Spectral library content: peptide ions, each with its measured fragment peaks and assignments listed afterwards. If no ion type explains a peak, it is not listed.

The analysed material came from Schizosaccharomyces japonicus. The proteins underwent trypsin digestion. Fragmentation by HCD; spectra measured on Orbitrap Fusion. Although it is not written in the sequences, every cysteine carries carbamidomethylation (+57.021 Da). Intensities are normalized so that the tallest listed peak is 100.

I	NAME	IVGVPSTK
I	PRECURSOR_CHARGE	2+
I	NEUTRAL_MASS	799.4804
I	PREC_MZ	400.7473
(432.246,100) <y4>
(588.336,76) <y6>
(185.165,42) <a2>
(687.406,32) <y7>
(414.235,9) <y4-18>
(213.160,7) <b2>
(248.161,7) <y2>
(270.181,4) <b3>
(335.190,3) <y3>
(230.150,3) <y2-18>
(147.113,2) <y1>
END
Posterior probability: 99%

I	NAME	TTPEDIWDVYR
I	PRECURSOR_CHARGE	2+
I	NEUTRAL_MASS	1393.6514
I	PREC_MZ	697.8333
(596.785,100) <y9^2+>
(966.465,49) <y7>
(738.355,46) <y5>
(1192.560,45) <y9>
(1095.510,25) <y8>
(851.438,19) <y6>
(342.129,16) <int PED>
(552.281,13) <y4>
(455.212,12) <int PEDI>
(227.102,10) <int PE>
(437.250,9) <y3>
(175.107,8) <a2>
(199.107,8) <int TP>
(203.102,6) <b2>
(587.773,4) <y9-18^2+>
(756.314,3) <int PEDIWD>
(338.185,3) <y2>
END
Posterior probability: 99%

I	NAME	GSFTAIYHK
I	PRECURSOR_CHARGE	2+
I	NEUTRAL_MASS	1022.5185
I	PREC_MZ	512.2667
(732.405,100) <y6>
(631.357,76) <y5>
(120.081,56) <Imm-F>
(560.318,36) <y4>
(447.234,36) <y3>
(879.474,31) <y7>
(284.172,28) <y2>
(503.262,23) <precursor-18^2+>
(274.118,23) <b3-18>
(440.240,21) <y7^2+>
(266.162,12) <y2-18>
(147.112,9) <y1>
(221.129,9) <int FT-28>
(301.130,9) <int YH>
(145.061,9) <b2>
(714.395,8) <y6-18>
(446.208,7) <b5-18>
(375.169,7) <b4-18>
(431.234,7) <y7-18^2+>
(485.248,7) <int AIYH>
(475.252,7) <y8-18^2+ isotope>
(577.295,7) <b6>
(249.123,6) <int FT>
(393.177,6) <b4>
(474.750,6) <y8-18^2+>
(117.066,5) <a2>
(877.412,5) <b8>
(464.217,5) <b5>
(129.101,4) <y1-18>
(110.071,4) <Imm-H>
END
Posterior probability: 99%

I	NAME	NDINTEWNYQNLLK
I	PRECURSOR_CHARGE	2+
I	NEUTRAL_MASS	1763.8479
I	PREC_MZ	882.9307
(1078.573,100) <y8>
(892.493,55) <y7>
(1207.612,47) <y9>
(230.079,42) <b2>
(343.163,39) <b3>
(778.449,30) <y6>
(1308.665,27) <y10>
(1422.709,25) <y11>
(487.328,23) <y4>
(615.387,18) <y5>
(558.254,13) <b5>
(228.136,12) <int IN>
(260.199,10) <y2>
(759.886,10) <y12-17^2+>
(1405.680,10) <y11-17>
(373.283,8) <y3>
(159.092,8) <Imm-W>
(202.083,8) <a2>
(759.392,8) <y12-18^2+>
(873.930,8) <precursor-18^2+>
(136.076,7) <Imm-Y>
(315.167,6) <a3>
(430.176,6) <int EWN>
END
Posterior probability: 99%

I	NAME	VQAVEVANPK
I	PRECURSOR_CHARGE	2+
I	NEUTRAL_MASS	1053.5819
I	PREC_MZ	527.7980
(827.461,100) <y8>
(756.426,31) <y7>
(228.134,29) <b2>
(657.359,21) <y6>
(469.259,19) <y9-18^2+>
(299.171,14) <b3>
(211.108,12) <b2-17>
(938.503,11) <y9-17>
(429.244,9) <y4>
(244.164,6) <y2>
END
Posterior probability: 99%

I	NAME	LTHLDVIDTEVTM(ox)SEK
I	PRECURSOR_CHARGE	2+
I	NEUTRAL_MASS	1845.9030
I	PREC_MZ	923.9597
(817.393,100) <y14^2+ isotope>
(352.198,57) <b3>
(816.897,53) <y14^2+>
(580.305,51) <b5>
(679.376,48) <b6>
(1055.455,42) <y9>
(915.440,41) <precursor-17^2+>
(611.275,38) <y5>
(1168.540,38) <y10>
(792.460,29) <b7>
(465.278,21) <b4>
(940.417,20) <y8>
END
Posterior probability: 99%